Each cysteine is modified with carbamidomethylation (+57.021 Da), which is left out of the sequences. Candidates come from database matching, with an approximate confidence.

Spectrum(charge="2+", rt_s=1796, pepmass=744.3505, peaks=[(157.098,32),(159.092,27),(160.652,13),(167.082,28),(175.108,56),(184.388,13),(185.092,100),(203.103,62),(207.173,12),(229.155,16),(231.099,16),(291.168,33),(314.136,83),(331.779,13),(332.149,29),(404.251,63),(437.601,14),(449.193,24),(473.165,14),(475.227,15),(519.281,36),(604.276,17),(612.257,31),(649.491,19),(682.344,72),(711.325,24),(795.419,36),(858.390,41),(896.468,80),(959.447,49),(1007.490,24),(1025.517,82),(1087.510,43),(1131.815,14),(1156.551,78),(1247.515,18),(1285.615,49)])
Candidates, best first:
1. TTEMETLYDLGSK	very strong
Mods: none
Elemental formula: C63H102N14O25S
Calculated monoisotopic mass: 1486.6861 Da
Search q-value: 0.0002
Precursor neutral mass: 1486.686 Da
Residues whose order the peaks leave open: G11-K13
Interpreted peaks:
a2 175.108
b2-18 185.092
b2 203.103
internal TE 231.099
y3 291.168
b3-18 314.136
b3 332.149
y4 404.251
internal METL 475.227
y5 519.281
y6 682.344
y7 795.419
y8 896.468
y9-18 1007.490
y9 1025.517
y10 1156.551
y11 1285.615

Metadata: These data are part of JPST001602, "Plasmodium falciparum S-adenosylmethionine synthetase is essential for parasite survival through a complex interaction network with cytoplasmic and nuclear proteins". The sample: organism: Plasmodium falciparum; strain: NF54; extract: streptavidin pull-down of biotinylated proteins; method: nanoLC-MS/MS Orbitrap Exploris 480 DDA positive mode. The digestion used trypsin. Fragmentation technique: HCD.